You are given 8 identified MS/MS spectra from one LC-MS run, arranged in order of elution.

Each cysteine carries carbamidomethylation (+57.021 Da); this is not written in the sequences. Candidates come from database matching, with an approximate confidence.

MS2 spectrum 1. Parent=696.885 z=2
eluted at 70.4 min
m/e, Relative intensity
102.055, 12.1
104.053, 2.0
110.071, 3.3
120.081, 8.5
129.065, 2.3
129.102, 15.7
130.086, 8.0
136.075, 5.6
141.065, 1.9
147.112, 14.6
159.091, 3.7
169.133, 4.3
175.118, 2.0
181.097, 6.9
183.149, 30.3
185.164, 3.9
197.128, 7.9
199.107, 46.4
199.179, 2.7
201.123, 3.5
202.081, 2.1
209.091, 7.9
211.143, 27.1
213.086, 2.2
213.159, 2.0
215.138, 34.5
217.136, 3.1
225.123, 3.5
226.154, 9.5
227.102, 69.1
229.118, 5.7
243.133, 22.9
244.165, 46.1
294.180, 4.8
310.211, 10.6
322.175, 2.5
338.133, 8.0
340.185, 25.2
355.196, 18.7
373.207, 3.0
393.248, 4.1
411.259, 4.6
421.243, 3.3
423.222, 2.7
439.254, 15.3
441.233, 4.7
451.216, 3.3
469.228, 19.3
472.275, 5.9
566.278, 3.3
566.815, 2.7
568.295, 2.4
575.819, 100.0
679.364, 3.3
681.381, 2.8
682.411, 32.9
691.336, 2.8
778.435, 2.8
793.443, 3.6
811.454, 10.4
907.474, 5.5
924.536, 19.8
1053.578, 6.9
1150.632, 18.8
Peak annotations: 575.819 [y10²⁺], 227.102 [int(EP)], 199.107 [int(EP-CO)], 244.165 [y2], 215.138 [a2], 682.411 [y6], 183.149 [int(PI-CO)], 211.143 [int(PI)], 340.185 [b3], 243.133 [b2], 924.536 [y8], 469.228 [b4], 1150.632 [y10], 355.196 [y3-H2O], 129.102 [y1-H2O], 439.254 [int(EPIV)], 147.112 [y1], 102.055 [E immonium], 310.211 [int(PIV)], 811.454 [y7], 226.154 [y2-H2O], 130.086 [y1-NH3], 209.091 [int(EP-H2O)], 1053.578 [y9], 472.275 [y4], 229.118 [int(VE)], 441.233 [a4], 185.164 [int(IV-CO)], 793.443 [y7-H2O], 201.123 [int(VE-CO)], 225.123 [b2-H2O], 566.278 [int(PELEP)], 451.216 [b4-H2O], 679.364 [int(PELEPI)], 373.207 [y3], 566.815 [y10-H2O²⁺], 322.175 [b3-H2O], 213.159 [int(IV)]
Possible sequences: {"IEPELEPIVEPK": "99%"}
Modified residues: none

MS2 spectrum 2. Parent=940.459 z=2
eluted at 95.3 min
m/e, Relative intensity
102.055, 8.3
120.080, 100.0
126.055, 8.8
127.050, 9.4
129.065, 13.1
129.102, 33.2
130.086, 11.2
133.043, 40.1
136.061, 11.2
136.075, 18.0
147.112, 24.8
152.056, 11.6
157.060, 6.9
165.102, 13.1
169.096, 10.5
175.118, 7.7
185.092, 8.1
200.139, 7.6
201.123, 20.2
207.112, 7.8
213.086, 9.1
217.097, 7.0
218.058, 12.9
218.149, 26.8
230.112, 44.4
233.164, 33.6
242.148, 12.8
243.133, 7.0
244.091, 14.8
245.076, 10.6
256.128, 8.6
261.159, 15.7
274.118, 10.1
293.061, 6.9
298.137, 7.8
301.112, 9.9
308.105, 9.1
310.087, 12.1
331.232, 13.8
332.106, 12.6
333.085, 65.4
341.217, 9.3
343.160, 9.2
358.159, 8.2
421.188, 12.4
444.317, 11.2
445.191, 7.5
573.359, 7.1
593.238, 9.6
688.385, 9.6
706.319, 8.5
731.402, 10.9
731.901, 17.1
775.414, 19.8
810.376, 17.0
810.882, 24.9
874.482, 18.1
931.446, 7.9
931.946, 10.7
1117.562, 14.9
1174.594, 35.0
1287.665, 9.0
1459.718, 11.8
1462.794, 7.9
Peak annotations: 120.080 [F immonium], 333.085 [int(CGD)], 133.043 [C(cam) immonium], 1174.594 [y11], 233.164 [a2], 129.102 [y1-H2O], 218.149 [y2], 810.882 [y15²⁺ isotope], 147.112 [y1], 201.123 [y2-NH3], 775.414 [y7], 874.482 [y8], 810.376 [y15²⁺], 261.159 [b2], 1117.562 [y10], 244.091 [int(NE)], 331.232 [y3], 218.058 [int(CG)], 332.106 [int(SDE)], 421.188 [b3], 1459.718 [y14], 130.086 [y1-NH3], 444.317 [y4], 931.946 [prec-NH3²⁺], 245.076 [int(DE)], 301.112 [int(GNE)], 593.238 [b5], 688.385 [y6], 343.160 [int(NEV)], 308.105 [int(FC)], 1287.665 [y12], 706.319 [b6], 102.055 [E immonium], 358.159 [int(DEL)], 931.446 [prec-H2O²⁺], 200.139 [y2-H2O], 445.191 [int(SDEL)], 573.359 [y5], 243.133 [int(EL)]
Possible sequences: {"IFCGDLGNEVSDELLAK": "99%"}
Modified residues: only the fixed ones

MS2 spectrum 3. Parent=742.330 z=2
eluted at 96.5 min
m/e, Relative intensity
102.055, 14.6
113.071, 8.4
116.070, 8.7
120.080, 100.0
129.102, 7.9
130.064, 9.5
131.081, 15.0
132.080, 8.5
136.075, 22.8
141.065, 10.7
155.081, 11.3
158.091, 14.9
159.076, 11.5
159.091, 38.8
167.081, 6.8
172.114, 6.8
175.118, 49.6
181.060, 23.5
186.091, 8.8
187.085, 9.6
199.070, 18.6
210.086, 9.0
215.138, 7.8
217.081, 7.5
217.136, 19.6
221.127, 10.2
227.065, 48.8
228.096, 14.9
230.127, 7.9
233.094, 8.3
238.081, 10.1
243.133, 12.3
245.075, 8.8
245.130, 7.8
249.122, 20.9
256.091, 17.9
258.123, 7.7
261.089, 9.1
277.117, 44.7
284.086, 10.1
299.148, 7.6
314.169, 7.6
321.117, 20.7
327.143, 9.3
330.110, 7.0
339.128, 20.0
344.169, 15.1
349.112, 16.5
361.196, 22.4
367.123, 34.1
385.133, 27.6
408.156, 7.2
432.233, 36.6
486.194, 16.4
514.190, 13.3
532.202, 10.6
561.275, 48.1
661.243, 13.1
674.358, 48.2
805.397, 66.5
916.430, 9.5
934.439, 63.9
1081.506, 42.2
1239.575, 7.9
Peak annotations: 120.080 [F immonium], 805.397 [y6], 934.439 [y7], 175.118 [y1], 227.065 [b2-H2O], 674.358 [y5], 561.275 [y4], 277.117 [int(FE)], 1081.506 [y8], 159.091 [W immonium], 432.233 [y3], 385.133 [b4-H2O], 361.196 [y2], 249.122 [int(TF)], 217.136 [int(MI-CO)], 344.169 [y2-NH3], 131.081 [int(GT-CO)], 158.091 [y1-NH3], 102.055 [a1], 661.243 [b6-H2O], 243.133 [int(IE)], 159.076 [int(GT)], 141.065 [int(GT-H2O)], 532.202 [b5-H2O], 221.127 [int(TF-CO)], 284.086 [b3-H2O], 916.430 [y7-H2O], 261.089 [int(EM)], 245.075 [b2], 233.094 [int(EM-CO)], 230.127 [int(AW-CO)], 1239.575 [y10], 215.138 [int(IE-CO)], 245.130 [int(MI)], 258.123 [int(AW)], 314.169 [int(IEA)], 217.081 [a2], 408.156 [int(FEM)]
Possible sequences: {"EDGTFEMIEAWR": "99%"}
Modified residues: none

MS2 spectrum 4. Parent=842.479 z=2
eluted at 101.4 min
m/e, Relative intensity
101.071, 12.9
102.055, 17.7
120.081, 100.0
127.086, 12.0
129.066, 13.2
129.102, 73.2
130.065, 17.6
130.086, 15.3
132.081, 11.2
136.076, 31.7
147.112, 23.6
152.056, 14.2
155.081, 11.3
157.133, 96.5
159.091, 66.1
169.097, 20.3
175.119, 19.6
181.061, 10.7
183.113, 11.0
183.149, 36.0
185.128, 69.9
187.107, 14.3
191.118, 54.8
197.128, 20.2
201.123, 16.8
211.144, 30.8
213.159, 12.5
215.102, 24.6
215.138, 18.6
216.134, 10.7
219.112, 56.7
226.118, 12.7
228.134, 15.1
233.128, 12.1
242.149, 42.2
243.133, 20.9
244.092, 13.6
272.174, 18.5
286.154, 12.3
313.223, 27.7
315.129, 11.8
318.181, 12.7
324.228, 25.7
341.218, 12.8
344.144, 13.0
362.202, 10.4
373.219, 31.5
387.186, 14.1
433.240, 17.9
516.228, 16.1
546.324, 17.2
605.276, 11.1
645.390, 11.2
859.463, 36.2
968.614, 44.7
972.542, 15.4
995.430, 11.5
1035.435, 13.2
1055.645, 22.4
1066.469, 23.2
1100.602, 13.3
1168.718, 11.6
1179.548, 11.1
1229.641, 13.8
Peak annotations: 157.133 [a2], 129.102 [y1-H2O], 185.128 [b2], 968.614 [y9], 324.228 [int(PIL)], 147.112 [y1], 1055.645 [y10], 433.240 [y4], 102.055 [E immonium], 546.324 [y5], 516.228 [b5], 130.086 [y1-NH3], 1168.718 [y11], 645.390 [y6], 362.202 [y3]
Possible sequences: {"AIESDLSPILVIATNK": "99%"}
Modified residues: none

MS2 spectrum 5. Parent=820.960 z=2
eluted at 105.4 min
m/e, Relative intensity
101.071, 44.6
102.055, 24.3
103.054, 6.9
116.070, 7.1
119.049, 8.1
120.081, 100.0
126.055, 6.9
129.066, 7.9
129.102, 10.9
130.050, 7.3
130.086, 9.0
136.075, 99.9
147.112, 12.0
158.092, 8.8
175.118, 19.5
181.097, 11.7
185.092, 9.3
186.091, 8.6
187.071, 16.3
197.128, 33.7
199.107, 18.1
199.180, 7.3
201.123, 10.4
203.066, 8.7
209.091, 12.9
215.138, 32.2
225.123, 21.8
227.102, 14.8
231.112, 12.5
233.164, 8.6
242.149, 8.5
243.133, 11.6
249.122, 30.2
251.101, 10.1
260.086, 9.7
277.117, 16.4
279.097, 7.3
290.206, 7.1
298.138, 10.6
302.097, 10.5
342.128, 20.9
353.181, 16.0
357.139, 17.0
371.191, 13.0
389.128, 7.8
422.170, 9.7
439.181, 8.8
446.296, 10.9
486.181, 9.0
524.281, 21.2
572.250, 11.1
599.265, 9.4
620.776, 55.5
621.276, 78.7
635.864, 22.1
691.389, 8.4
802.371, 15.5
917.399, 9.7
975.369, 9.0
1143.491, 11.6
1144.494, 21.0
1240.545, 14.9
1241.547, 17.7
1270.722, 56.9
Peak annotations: 1270.722 [y12], 101.071 [Q immonium], 215.138 [a2], 102.055 [a1], 635.864 [y12²⁺], 225.123 [b2-H2O], 353.181 [b3-H2O], 371.191 [b3], 147.112 [y1], 243.133 [b2], 446.296 [y4], 129.102 [y1-H2O], 130.086 [y1-NH3]
Possible sequences: {"ELQPSGDELLISLVK": "90%"}
Modified residues: none
Likely co-fragmented peptide: EFYSDGEFIEPPEDYDFTTR, 3+, precursor 819.69. Ions: 175.118 [y1], 277.117 [b2], 524.281 [y4], 802.371 [y6], 917.399 [y7], 975.369 [b8], 1143.491 [y9], 1240.545 [y10]

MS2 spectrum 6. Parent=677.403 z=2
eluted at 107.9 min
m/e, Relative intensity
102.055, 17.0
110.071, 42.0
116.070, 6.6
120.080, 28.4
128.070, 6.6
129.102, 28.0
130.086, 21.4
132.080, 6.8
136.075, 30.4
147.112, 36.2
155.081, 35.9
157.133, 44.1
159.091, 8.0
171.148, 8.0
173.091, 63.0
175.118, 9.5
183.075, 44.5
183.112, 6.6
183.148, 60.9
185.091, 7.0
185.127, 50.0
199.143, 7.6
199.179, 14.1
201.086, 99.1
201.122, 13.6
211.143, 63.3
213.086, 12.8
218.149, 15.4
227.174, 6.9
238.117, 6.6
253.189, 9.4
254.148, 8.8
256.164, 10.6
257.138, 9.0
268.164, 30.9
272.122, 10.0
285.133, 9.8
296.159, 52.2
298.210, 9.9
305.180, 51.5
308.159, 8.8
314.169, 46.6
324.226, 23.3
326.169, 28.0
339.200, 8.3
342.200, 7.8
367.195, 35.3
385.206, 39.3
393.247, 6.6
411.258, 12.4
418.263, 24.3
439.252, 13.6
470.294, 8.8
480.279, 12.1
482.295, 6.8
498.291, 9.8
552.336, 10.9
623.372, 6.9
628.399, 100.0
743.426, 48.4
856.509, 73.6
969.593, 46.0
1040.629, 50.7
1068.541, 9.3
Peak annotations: 628.399 [y6], 201.086 [b2], 856.509 [y8], 211.143 [int(PL)], 173.091 [a2], 183.148 [int(PL-CO)], 296.159 [b3-H2O], 305.180 [y3], 1040.629 [y10], 185.127 [int(AI)], 743.426 [y7], 314.169 [b3], 969.593 [y9], 183.075 [b2-H2O], 157.133 [int(AI-CO)], 385.206 [b4], 147.112 [y1], 367.195 [b4-H2O], 326.169 [int(LDP)], 129.102 [y1-H2O], 418.263 [y4], 324.226 [int(PLL)], 130.086 [y1-NH3], 102.055 [a1], 218.149 [y2], 199.179 [int(LL-CO)], 201.122 [y2-NH3], 439.252 [int(LLDP)], 213.086 [int(DP)], 411.258 [int(PLLS)], 480.279 [b5-H2O], 256.164 [int(AIA)], 298.210 [int(IAL)], 498.291 [b5], 470.294 [a5], 342.200 [int(LLD)], 185.091 [int(DP-CO)], 227.174 [int(LL)], 482.295 [int(PLLSA)]
Possible sequences: {"EAIALLDPLLSAK": "99%"}
Modified residues: none

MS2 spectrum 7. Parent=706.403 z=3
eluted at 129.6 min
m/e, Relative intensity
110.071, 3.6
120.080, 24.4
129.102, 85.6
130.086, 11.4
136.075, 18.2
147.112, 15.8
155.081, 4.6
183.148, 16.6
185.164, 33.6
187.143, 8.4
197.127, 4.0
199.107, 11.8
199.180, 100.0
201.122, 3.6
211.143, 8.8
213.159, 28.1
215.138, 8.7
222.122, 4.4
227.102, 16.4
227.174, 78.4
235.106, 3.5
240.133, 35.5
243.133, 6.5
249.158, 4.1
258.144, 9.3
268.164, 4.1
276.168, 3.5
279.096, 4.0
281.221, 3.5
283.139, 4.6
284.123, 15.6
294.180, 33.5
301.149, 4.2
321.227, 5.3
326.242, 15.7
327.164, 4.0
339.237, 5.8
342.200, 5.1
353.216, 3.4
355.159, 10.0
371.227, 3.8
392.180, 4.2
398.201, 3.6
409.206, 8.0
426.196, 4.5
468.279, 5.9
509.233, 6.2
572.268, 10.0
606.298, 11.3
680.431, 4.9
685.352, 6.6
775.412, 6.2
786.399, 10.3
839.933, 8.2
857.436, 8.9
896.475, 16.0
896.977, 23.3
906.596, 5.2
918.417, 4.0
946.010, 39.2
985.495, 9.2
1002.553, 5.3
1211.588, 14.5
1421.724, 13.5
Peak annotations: 199.180 [a2], 129.102 [y1-H2O], 227.174 [b2], 946.010 [y17²⁺], 240.133 [int(EK-H2O)], 185.164 [int(LV-CO)], 294.180 [y2], 213.159 [int(LV)], 120.080 [F immonium], 896.977 [y16²⁺ isotope], 136.075 [Y immonium], 183.148 [int(PL-CO)], 227.102 [int(PE)], 896.475 [y16²⁺], 147.112 [y1], 326.242 [b3], 284.123 [int(PEG)], 1211.588 [y11], 1421.724 [y13], 199.107 [int(PE-CO)], 130.086 [y1-NH3], 606.298 [y11²⁺], 786.399 [y6], 572.268 [y4], 355.159 [int(PEGA)], 258.144 [int(EK)], 985.495 [y9], 857.436 [y7], 211.143 [int(PL)], 215.138 [int(TL)], 187.143 [int(TL-CO)], 839.933 [y15²⁺], 409.206 [y3], 685.352 [y5], 243.133 [int(LE)], 775.412 [y14²⁺], 468.279 [int(LEKP)], 339.237 [int(KPL)], 1002.553 [y18²⁺], 906.596 [b8], 342.200 [int(VLE)], 426.196 [int(PEGAA)], 301.149 [int(GAAT)], 392.180 [y3-NH3], 197.127 [int(TL-H2O)], 279.096 [int(YD)], 371.227 [int(LEK)], 276.168 [y2-H2O], 353.216 [int(LEK-H2O)]
Possible sequences: {"ILVLEKPLPEGAATLYDFK": "99%"}
Modified residues: none

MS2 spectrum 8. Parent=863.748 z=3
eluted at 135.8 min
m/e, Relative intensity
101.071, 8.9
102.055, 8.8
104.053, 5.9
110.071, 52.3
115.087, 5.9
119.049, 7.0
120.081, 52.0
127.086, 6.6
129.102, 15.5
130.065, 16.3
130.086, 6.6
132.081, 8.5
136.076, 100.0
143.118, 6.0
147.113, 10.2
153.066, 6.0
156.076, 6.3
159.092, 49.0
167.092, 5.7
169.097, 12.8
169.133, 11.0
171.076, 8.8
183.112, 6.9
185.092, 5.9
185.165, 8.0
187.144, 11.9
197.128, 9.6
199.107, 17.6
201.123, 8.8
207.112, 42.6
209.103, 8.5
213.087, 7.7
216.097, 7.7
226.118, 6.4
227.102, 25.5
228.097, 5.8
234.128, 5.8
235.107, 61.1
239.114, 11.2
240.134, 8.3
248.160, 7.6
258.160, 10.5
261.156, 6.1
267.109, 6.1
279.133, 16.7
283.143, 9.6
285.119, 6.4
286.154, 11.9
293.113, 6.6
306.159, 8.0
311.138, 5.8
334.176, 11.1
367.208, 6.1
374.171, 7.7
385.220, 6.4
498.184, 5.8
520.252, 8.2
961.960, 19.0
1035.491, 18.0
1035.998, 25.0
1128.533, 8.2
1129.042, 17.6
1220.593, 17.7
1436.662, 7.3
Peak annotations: 136.076 [Y immonium], 235.107 [b2], 110.071 [H immonium], 120.081 [F immonium], 159.092 [W immonium], 207.112 [a2], 227.102 [int(PE)], 1035.998 [y19²⁺ isotope], 961.960 [y18²⁺], 1035.491 [y19²⁺], 1220.593 [y10], 199.107 [int(TP)], 1129.042 [y20²⁺ isotope], 129.102 [y1-H2O], 286.154 [int(VW)], 239.114 [int(HT)], 334.176 [b3], 258.160 [int(VW-CO)], 147.113 [y1], 283.143 [int(FY-CO)], 102.055 [E immonium], 209.103 [int(AH)], 1128.533 [y20²⁺], 520.252 [b4], 374.171 [int(PEF)], 248.160 [y2], 1436.662 [y12], 130.086 [y1-NH3], 293.113 [int(YE)], 385.220 [y3], 367.208 [y3-H2O], 311.138 [int(FY)]
Possible sequences: {"YAVWFGGSTLADTPEFYEVAHTK": "90%"}
Modified residues: none

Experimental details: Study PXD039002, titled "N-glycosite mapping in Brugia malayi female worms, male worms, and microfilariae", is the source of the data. The sample analysed here came from Brugia malayi. Recorded for this sample: material: microfilariae; time: microfilariae; treatment: PNGase F deglycosylation in 18O water; extract: total tryptic peptides (no enrichment). The proteins were cleaved with trypsin. Data were collected with HCD fragmentation on Q Exactive.